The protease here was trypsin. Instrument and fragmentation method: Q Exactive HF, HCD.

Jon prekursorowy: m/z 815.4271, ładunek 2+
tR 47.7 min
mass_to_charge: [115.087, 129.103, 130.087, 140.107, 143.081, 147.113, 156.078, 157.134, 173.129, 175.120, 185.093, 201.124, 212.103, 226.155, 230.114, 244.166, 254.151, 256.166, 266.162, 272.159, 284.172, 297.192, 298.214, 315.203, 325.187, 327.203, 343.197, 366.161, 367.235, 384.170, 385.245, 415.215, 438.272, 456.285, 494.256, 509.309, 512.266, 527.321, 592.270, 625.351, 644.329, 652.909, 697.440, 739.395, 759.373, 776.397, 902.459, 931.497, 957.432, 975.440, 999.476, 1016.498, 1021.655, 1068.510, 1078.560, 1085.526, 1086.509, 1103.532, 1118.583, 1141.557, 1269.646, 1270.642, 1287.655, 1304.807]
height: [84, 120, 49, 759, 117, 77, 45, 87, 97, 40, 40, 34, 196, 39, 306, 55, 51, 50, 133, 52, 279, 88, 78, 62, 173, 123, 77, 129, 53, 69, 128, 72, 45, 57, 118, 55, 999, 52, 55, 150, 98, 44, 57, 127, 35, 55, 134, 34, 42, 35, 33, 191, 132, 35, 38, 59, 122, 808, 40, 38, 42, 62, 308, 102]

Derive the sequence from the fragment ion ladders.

Precursor: m/z 815.4271; charge: 2+; neutral mass: 1628.840 Da.

y series, read from the C-terminus, beginning at water plus a proton (19.018):
y1 147.113: +128.095 = K
y2 284.172: +137.059 = H
y3 415.215: +131.043 = M
y4 512.266: +97.051 = P
y5 625.351: +113.085 = L/I
y6 739.395: +114.044 = N
y7 902.459: +163.064 = Y
y8 1016.498: +114.039 = N
y9 1103.532: +87.034 = S
y? 1287.655: +184.123 = a gap (could be A + L/I, in either order)
Interval from the last y ion to the full peptide (MH+): 342.19 = a gap (could be R + W, in either order)

b ions, from the N-terminus, starting at a proton (1.007):
b2 143.081: +142.074 = perhaps A + A
b3 230.114: +87.033 = S
b4 343.197: +113.083 = L/I
b? 527.321: +184.124 = a gap (could be A + L/I, in either order)
b? 1118.583: +591.262 = an unassigned stretch

Reading, N- to C-terminus: [142.074 Da]SL[184.124 Da]SNYNLPMHK (unresolved stretches are given as masses). L stands for leucine or isoleucine, which have the same mass.

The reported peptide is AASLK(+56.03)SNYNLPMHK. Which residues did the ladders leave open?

142.074 = AA (calculated 142.074)
184.124 = K(+56.03) (calculated 184.121)
The whole peptide comes to 1628.834 Da, against 1628.840 measured.

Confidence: 90%
Assigned peaks:
| m/z | ion |
|---|---|
| 147.113 | y(1) |
| 284.172 | y(2) |
| 415.215 | y(3) |
| 512.266 | y(4) |
| 625.351 | y(5) |
| 739.395 | y(6) |
| 902.459 | y(7) |
| 1016.498 | y(8) |
| 1103.532 | y(9) |
| 1287.655 | y(10) |
| 644.329 | y(10) 2+ |
| 143.081 | b(2) |
| 230.114 | b(3) |
| 343.197 | b(4) |
| 527.321 | b(5) |
| 1118.583 | b(10) |
| 129.103 | y(1)-H2O |
| 130.087 | y(1)-NH3 |
| 266.162 | y(2)-H2O |
| 999.476 | y(8)-NH3 |
| 1085.526 | y(9)-H2O |
| 1086.509 | y(9)-NH3 |
| 1269.646 | y(10)-H2O |
| 1270.642 | y(10)-NH3 |
| 212.103 | b(3)-H2O |
| 325.187 | b(4)-H2O |
| 509.309 | b(5)-H2O |
| 494.256 | b(9)-H2O 2+ |
| 115.087 | a(2) |
| 315.203 | a(4) |
| 173.129 | int SL-CO |
| 201.124 | int SL |
| 244.166 | int K(+56.03)S-CO |
| 254.151 | int K(+56.03)S-H2O |
| 272.159 | int K(+56.03)S |
| 298.214 | int LK(+56.03) |
| 366.161 | int PMH |
| 367.235 | int SLK(+56.03)-H2O |
| 385.245 | int SLK(+56.03) |
| 456.285 | int ASLK(+56.03) |